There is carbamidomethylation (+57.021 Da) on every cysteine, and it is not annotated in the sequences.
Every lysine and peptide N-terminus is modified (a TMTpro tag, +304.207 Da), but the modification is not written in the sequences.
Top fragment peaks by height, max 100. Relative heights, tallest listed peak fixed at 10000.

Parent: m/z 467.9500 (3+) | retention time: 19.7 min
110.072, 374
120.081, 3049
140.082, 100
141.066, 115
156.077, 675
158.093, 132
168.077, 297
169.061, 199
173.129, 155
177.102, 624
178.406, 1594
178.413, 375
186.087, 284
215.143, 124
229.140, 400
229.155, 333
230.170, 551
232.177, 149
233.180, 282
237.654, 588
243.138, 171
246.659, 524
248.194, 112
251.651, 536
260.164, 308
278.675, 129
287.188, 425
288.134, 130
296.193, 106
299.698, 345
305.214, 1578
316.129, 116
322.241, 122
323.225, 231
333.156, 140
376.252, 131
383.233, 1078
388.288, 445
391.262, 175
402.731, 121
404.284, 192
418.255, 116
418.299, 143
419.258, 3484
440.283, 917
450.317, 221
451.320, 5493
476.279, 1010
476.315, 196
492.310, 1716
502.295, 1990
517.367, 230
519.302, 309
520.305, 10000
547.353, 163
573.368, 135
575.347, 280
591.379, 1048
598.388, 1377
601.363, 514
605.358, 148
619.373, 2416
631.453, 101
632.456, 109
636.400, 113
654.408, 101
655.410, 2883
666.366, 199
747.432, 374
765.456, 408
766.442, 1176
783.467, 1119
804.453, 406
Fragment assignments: 451.320 y_1 +K; 598.388 y_2 +F; 299.698 y_2²⁺; 655.410 y_3 +G; 783.467 y_4 +Q; 419.258 b_1 +N; 520.305 b_2 +T; 619.373 b_3 +V; 747.432 b_4 +Q; 804.453 b_5 +G; 765.456 y_4-H2O; 766.442 y_4-NH3; 502.295 b_2-H2O; 601.363 b_3-H2O; 391.262 a_1; 492.310 a_2; 591.379 a_3; 158.093 int. QG-CO; 186.087 int. QG; 333.156 int. QGF; 120.081 imm(F); 305.214 whole tag
ID: NTVQGFK (prob. 99%)
Modifications: only the fixed ones
Precursor error: +0.6 ppm
Explained intensity: 71%
Bonds covered: 6 of 6
Protein match: Heat shock 70 kDa protein 4 (HSPA4, P34932)
Location: 62-68
Stretches of unproven order: none

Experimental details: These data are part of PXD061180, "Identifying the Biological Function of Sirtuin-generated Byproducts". The sample is from Homo sapiens. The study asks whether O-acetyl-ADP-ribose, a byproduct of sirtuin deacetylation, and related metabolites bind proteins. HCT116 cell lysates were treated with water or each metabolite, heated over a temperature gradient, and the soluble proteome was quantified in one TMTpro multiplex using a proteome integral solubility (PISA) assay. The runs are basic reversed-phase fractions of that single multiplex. Sample conditions: strain: HCT116; material: cell lysate; extract: soluble fraction after 48-58 °C heat gradient; multiplexed treatments: water control, O-acetyl-ADP-ribose, ADP-ribose, nicotinamide, NAD, AMP (1 mM each). Proteolytic enzyme: trypsin. The peptide ions were fragmented by HCD; the mass spectrometer was Orbitrap Fusion Lumos.